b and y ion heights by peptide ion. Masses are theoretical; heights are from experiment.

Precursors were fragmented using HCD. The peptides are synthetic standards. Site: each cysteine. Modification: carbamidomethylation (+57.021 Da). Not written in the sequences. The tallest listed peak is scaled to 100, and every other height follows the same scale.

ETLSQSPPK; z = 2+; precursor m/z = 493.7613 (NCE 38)
add_peak(147.113, 7.0) (y1)
add_peak(231.098, 5.0) (b2)
add_peak(244.166, 30.0) (y2)
add_peak(341.218, 100.0) (y3)
add_peak(428.250, 30.0) (y4)
add_peak(556.309, 5.0) (y5)
add_peak(643.341, 40.0) (y6)
add_peak(756.425, 13.0) (y7)
add_peak(857.473, 1.0) (y8)

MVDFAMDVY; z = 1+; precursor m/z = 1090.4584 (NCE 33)
add_peak(182.081, 2.0) (y1)
add_peak(231.116, 23.0) (b2)
add_peak(281.150, 4.0) (y2)
add_peak(346.143, 100.0) (b3)
add_peak(493.212, 14.0) (b4)
add_peak(564.249, 25.0) (b5)
add_peak(695.289, 3.0) (b6)
add_peak(810.316, 5.0) (b7)

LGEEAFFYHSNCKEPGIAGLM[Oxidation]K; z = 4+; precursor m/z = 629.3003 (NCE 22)
add_peak(171.113, 28.0) (b2)
add_peak(300.155, 16.0) (b3)
add_peak(401.728, 16.0) (y8^2)
add_peak(429.198, 8.0) (b4)
add_peak(500.235, 8.0) (b5)
add_peak(535.291, 8.0) (y5)
add_peak(571.584, 8.0) (b14^3)
add_peak(574.276, 8.0) (y15^3)
add_peak(623.299, 20.0) (y16^3)
add_peak(660.637, 4.0) (b17^3)
add_peak(672.322, 32.0) (y17^3)
add_peak(696.001, 40.0) (y18^3)
add_peak(710.850, 4.0) (y13^2)
add_peak(739.015, 36.0) (y19^3)
add_peak(782.029, 48.0) (y20^3)
add_peak(801.037, 100.0) (y21^3)
add_peak(856.872, 8.0) (b14^2)

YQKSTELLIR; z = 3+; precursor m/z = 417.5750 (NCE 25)
add_peak(175.119, 13.0) (y1)
add_peak(201.147, 7.0) (y3^2)
add_peak(257.689, 9.0) (y4^2)
add_peak(288.203, 51.0) (y2)
add_peak(292.129, 13.0) (b2)
add_peak(304.656, 3.0) (b5^2)
add_peak(369.177, 12.0) (b6^2)
add_peak(401.287, 100.0) (y3)
add_peak(420.224, 2.0) (b3)
add_peak(425.719, 7.0) (b7^2)
add_peak(480.298, 38.0) (y8^2)
add_peak(507.256, 3.0) (b4)
add_peak(514.371, 66.0) (y4)
add_peak(544.327, 12.0) (y9^2)
add_peak(608.304, 4.0) (b5)
add_peak(643.414, 16.0) (y5)
add_peak(737.346, 28.0) (b6)
add_peak(744.461, 6.0) (y6)
add_peak(831.493, 17.0) (y7)
add_peak(850.430, 10.0) (b7)

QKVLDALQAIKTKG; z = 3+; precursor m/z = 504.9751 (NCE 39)
add_peak(204.134, 53.0) (y2)
add_peak(257.161, 7.0) (b2)
add_peak(273.684, 7.0) (y5^2)
add_peak(305.182, 85.0) (y3)
add_peak(309.203, 9.0) (y6^2)
add_peak(328.192, 30.0) (b6^2)
add_peak(356.229, 17.0) (b3)
add_peak(373.232, 8.0) (y7^2)
add_peak(384.734, 2.0) (b7^2)
add_peak(429.774, 7.0) (y8^2)
add_peak(433.277, 100.0) (y4)
add_peak(465.293, 6.0) (y9^2)
add_peak(469.313, 5.0) (b4)
add_peak(522.806, 6.0) (y10^2)
add_peak(546.361, 44.0) (y5)
add_peak(579.348, 5.0) (y11^2)
add_peak(584.340, 6.0) (b5)
add_peak(617.398, 75.0) (y6)
add_peak(628.882, 3.0) (y12^2)
add_peak(655.377, 19.0) (b6)
add_peak(745.457, 34.0) (y7)
add_peak(768.461, 7.0) (b7)
add_peak(858.541, 8.0) (y8)
add_peak(929.578, 7.0) (y9)
add_peak(1044.605, 11.0) (y10)
add_peak(1157.689, 3.0) (y11)

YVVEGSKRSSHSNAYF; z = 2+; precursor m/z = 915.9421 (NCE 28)
add_peak(263.139, 31.0) (b2)
add_peak(329.150, 7.0) (y2)
add_peak(362.207, 10.0) (b3)
add_peak(491.250, 4.0) (b4)
add_peak(615.815, 9.0) (b11^2)
add_peak(659.331, 6.0) (b12^2)
add_peak(670.821, 11.0) (y12^2)
add_peak(716.352, 23.0) (b13^2)
add_peak(735.342, 10.0) (y13^2)
add_peak(751.871, 69.0) (b14^2)
add_peak(784.876, 27.0) (y14^2)
add_peak(833.403, 100.0) (b15^2)
add_peak(834.410, 8.0) (y15^2)
add_peak(919.500, 4.0) (b8)
add_peak(1006.532, 3.0) (b9)
add_peak(1068.486, 7.0) (y9)
add_peak(1093.564, 4.0) (b10)
add_peak(1230.623, 11.0) (b11)
add_peak(1283.613, 4.0) (y11)
add_peak(1340.634, 9.0) (y12)
add_peak(1469.677, 9.0) (y13)
add_peak(1568.745, 6.0) (y14)

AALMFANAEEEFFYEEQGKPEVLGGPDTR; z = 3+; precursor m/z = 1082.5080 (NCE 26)
add_peak(256.166, 100.0) (b3)
add_peak(276.167, 56.9) (y2)
add_peak(387.206, 30.8) (b4)
add_peak(534.274, 16.9) (b5)
add_peak(602.289, 16.9) (y6)
add_peak(715.373, 16.9) (y7)
add_peak(887.934, 24.6) (y16^2)
add_peak(961.468, 23.1) (y17^2)
add_peak(1035.002, 23.1) (y18^2)
add_peak(1040.537, 78.5) (y10)
add_peak(1164.045, 35.4) (y20^2)
add_peak(1228.566, 60.0) (y21^2)
add_peak(1264.085, 50.8) (y22^2)
add_peak(1321.106, 80.0) (y23^2)
add_peak(1322.617, 21.5) (b23^2)
add_peak(1356.625, 64.6) (y24^2)
add_peak(1430.159, 70.8) (y25^2)
add_peak(1495.679, 33.8) (y26^2)

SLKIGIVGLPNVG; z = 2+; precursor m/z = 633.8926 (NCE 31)
add_peak(175.108, 11.0) (y2)
add_peak(201.123, 5.0) (b2)
add_peak(289.151, 4.0) (y3)
add_peak(329.218, 5.0) (b3)
add_peak(384.753, 2.0) (b8^2)
add_peak(386.203, 100.0) (y4)
add_peak(441.295, 3.0) (b9^2)
add_peak(442.302, 11.0) (b4)
add_peak(489.821, 1.0) (b10^2)
add_peak(499.324, 8.0) (b5)
add_peak(546.842, 3.0) (b11^2)
add_peak(556.309, 2.0) (y6)
add_peak(596.377, 3.0) (b12^2)
add_peak(612.408, 15.0) (b6)
add_peak(655.377, 6.0) (y7)
add_peak(711.476, 17.0) (b7)
add_peak(768.498, 23.0) (b8)
add_peak(881.582, 59.0) (b9)
add_peak(938.567, 2.0) (y10)
add_peak(1066.662, 6.0) (y11)
add_peak(1092.678, 21.0) (b11)

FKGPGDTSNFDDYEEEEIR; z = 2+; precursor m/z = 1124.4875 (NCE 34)
add_peak(175.119, 42.0) (y1)
add_peak(276.171, 23.0) (b2)
add_peak(288.203, 65.0) (y2)
add_peak(333.192, 17.0) (b3)
add_peak(417.246, 24.0) (y3)
add_peak(546.288, 34.0) (y4)
add_peak(602.293, 20.0) (b6)
add_peak(675.331, 46.0) (y5)
add_peak(804.373, 29.0) (y6)
add_peak(958.395, 25.0) (y16^2)
add_peak(967.437, 100.0) (y7)
add_peak(986.906, 28.0) (y17^2)
add_peak(1050.953, 30.0) (y18^2)
add_peak(1082.464, 79.0) (y8)
add_peak(1197.491, 80.0) (y9)
add_peak(1281.538, 5.0) (b12)
add_peak(1344.559, 63.0) (y10)
add_peak(1458.602, 33.0) (y11)
add_peak(1545.634, 40.0) (y12)
add_peak(1646.682, 43.0) (y13)
add_peak(1761.709, 5.0) (y14)
add_peak(1818.730, 7.0) (y15)
add_peak(1972.804, 8.0) (y17)